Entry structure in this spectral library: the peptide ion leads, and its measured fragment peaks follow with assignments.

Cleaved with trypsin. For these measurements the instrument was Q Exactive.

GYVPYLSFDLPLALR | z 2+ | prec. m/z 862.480
[
133.086=24%
136.076=18% imm(Y)
175.119=32% y1
193.097=26% a2
215.457=70%
215.484=15%
221.092=18% b2
233.128=46% int. PY-28
261.123=64% int. PY
374.208=17% int. PYL
569.379=32% y5
682.462=34% y6
797.484=16% y7
944.555=27% y8
1031.590=100% y9
1144.669=62% y10
1404.787=75% y12
]
Conf.: very high

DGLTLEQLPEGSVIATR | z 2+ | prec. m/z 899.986
[
133.086=14%
136.076=14%
171.113=3% int. GL
175.119=26% y1
183.149=4%
187.144=2% int. LT-28
197.129=4% int. LT-18
199.107=2% int. PE-28
201.123=7%
215.139=6% int. LT
227.102=2% int. PE
229.118=3%
243.133=2% int. LE
286.140=3% b3
302.773=2%
369.176=13% b4-18
371.191=2% int. LEQ
387.187=4% b4
482.264=6% b5-18
703.409=5% y7
747.365=3%
852.434=2%
860.442=5%
929.504=100% y9
1042.589=19% y10
1070.583=2%
1170.650=16% y11
1299.690=20% y12
1412.776=3% y13
]
Conf.: very high

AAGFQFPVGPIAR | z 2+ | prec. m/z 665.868
[
133.086=12%
136.075=19%
143.081=4% b2
143.118=5%
155.082=4% int. GP
157.133=4%
159.076=2%
169.097=4%
169.133=8% int. PV-28
171.113=4%
175.118=27% y1
177.101=7% int. GF-28
185.165=8%
197.128=2% int. PV
199.179=2%
200.102=7% b3
201.123=11%
205.097=2% int. GF
211.143=2% int. PI
215.138=7%
235.106=2%
243.134=2%
246.155=2% y2
276.134=5% int. FQ
319.175=12%
513.314=10% y5
709.433=100% y7
856.504=45% y8
890.512=2%
891.512=12%
967.536=4% y9-17
984.560=22% y9
]
Conf.: very high

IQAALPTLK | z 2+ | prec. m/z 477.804
[
131.118=36%
136.076=6%
147.113=7% y1
175.119=9%
181.097=4% int. PT-18
185.165=4%
199.108=4% int. PT
208.096=6%
214.595=5%
225.123=16% b2-17
237.123=13%
242.149=27% b2
244.164=2%
260.196=8% y2
294.181=10% int. LPT-18
312.190=2% int. LPT
313.185=4% b3
371.229=2%
412.255=21% y8-18^2+
440.286=14% y4-18
458.296=100% y4
571.380=10% y5
642.416=14% y6
713.454=80% y7
757.418=2%
824.486=22% y8-17
841.513=6% y8
955.513=4%
]
Conf.: very high

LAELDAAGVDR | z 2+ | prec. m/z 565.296
[
136.076=30%
143.117=11%
147.113=5%
157.133=49% a2
171.149=5%
175.119=100% y1
185.128=57% b2
185.164=37%
197.128=12%
199.180=25%
201.086=9% int. AE
201.123=11%
214.892=20%
215.138=6%
217.118=63%
288.202=28%
314.170=13% b3
446.235=13% y4
517.270=20% y5
588.308=60% y6
627.348=5%
668.337=10%
703.335=63% y7
799.432=17%
816.417=35% y8
854.393=12%
884.521=31%
912.510=21%
945.458=37% y9
1016.507=10% y10
]
Conf.: very high